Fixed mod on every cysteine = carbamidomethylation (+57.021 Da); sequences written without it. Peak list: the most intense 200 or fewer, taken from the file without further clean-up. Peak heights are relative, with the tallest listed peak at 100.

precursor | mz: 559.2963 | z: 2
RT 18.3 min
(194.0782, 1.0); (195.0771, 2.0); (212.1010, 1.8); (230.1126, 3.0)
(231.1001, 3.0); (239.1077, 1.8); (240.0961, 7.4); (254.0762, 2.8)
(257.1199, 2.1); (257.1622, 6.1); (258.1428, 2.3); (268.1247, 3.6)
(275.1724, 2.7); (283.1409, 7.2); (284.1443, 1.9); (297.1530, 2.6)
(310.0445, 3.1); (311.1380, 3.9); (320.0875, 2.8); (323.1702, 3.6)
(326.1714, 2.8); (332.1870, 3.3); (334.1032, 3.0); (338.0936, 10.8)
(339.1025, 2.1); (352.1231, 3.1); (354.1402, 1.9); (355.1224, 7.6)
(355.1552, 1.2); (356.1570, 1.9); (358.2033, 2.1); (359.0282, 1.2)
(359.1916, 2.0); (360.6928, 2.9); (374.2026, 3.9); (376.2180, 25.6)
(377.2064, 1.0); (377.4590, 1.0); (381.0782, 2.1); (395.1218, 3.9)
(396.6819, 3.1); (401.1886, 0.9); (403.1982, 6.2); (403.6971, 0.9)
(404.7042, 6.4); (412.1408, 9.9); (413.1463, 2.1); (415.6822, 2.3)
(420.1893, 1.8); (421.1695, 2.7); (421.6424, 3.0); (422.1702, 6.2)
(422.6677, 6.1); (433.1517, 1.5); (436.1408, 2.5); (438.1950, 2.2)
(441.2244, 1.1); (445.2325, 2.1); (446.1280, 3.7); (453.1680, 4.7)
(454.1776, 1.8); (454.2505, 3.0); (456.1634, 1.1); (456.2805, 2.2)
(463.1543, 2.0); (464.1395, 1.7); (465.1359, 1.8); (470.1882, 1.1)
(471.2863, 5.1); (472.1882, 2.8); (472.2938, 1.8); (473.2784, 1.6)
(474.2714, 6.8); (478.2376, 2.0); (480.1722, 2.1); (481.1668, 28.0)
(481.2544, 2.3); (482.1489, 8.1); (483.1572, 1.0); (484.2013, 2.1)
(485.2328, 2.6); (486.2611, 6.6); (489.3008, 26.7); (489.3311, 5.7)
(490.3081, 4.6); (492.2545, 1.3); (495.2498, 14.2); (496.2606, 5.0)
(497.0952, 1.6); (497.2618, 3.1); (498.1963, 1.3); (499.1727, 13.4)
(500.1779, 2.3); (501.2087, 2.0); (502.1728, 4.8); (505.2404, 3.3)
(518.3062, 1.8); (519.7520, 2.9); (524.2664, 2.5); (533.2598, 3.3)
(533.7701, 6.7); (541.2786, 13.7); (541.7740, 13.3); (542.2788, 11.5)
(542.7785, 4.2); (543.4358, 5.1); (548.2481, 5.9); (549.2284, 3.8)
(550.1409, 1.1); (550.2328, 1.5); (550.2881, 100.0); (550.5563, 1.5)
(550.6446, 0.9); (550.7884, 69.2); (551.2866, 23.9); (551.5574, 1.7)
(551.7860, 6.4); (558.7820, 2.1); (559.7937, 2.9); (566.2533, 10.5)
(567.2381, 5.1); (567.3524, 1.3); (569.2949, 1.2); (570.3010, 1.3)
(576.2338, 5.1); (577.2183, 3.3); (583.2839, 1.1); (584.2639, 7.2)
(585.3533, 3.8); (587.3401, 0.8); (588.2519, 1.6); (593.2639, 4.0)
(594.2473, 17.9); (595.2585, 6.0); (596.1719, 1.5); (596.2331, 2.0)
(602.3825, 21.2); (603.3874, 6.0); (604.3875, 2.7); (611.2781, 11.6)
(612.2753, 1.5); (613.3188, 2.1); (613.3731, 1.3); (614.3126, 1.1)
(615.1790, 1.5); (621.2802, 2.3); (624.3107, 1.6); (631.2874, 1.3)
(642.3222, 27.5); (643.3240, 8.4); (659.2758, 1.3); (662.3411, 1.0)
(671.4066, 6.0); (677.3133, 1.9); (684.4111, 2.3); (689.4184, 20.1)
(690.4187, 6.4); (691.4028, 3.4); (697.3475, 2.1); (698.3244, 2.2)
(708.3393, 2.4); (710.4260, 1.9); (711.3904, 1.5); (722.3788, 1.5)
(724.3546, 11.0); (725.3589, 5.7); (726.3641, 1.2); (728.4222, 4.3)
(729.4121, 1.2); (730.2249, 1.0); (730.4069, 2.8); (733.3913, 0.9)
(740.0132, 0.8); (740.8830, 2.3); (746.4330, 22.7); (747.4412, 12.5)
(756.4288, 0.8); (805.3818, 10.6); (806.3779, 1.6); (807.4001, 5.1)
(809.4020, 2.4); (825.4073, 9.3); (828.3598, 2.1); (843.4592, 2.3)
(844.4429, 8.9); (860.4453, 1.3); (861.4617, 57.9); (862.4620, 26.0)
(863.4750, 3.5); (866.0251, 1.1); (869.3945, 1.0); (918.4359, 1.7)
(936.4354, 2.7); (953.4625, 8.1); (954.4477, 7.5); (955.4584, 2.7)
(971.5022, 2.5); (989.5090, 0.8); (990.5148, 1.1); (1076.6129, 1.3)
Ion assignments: 212.1010 is TQ-H2O internal, 230.1126 is TQ internal, 240.0961 is b2-NH3+, 257.1199 is b2+, 258.1428 is y2-NH3+, 275.1724 is y2+, 354.1402 is b3-H2O+, 355.1224 is b3-NH3+, 358.2033 is y3-H2O+, 359.1916 is y3-NH3+, 376.2180 is y3+, 412.1408 is b4-NH3+, 413.1463 is b4-NH3+ isotope, 456.2805 is ILTQ internal, 471.2863 is y4-H2O+, 472.2938 is y4-H2O+ isotope, 486.2611 is y9-H2O++, 489.3008 is y4+, 490.3081 is y4+ isotope, 498.1963 is b5-H2O+, 499.1727 is b5-NH3+, 500.1779 is b5-NH3+ isotope, 550.2881 is parent-H2O++, 550.7884 is parent-H2O++ isotope, 551.2866 is parent-H2O++ 2nd isotope, 551.7860 is parent-H2O++ 3rd isotope, 585.3533 is y5-NH3+, 602.3825 is y5+, 603.3874 is y5+ isotope, 604.3875 is y5+ 2nd isotope, 611.2781 is b6-H2O+, 671.4066 is y6-H2O+, 689.4184 is y6+, 690.4187 is y6+ isotope, 724.3546 is b7-H2O+, 725.3589 is b7-H2O+ isotope, 726.3641 is b7-H2O+ 2nd isotope, 728.4222 is y7-H2O+, 729.4121 is y7-NH3+, 746.4330 is y7+, 747.4412 is y7+ isotope, 825.4073 is b8-H2O+, 843.4592 is y8-H2O+, 844.4429 is y8-NH3+, 861.4617 is y8+, 862.4620 is y8+ isotope, 953.4625 is b9-H2O+, 954.4477 is b9-NH3+, 955.4584 is b9-NH3+ isotope, 971.5022 is y9-H2O+, 989.5090 is y9+
Best hit: QQDGSILTQK, probability 0.99
Chemical formula: C46H80N14O18
Calculated mass: 1116.5775 Da
Precursor error: +0.5 ppm
Explained intensity: 53%
Bonds covered: 8 of 9
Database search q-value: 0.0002
Protein: Minor tail protein gp31 C-terminal domain-containing protein (4, Q9B0B7)
Location: 29-38
Organism: Mycobacterium phage
Measured neutral mass: 1116.578 Da

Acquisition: In terms of species, the sample is from Mycobacterium phage Bxb1. Sample conditions: material: purified phage particles; extract: SDS lysate, S-trap tryptic digest. The digesting enzyme was trypsin. Measured on timsTOF Pro 2.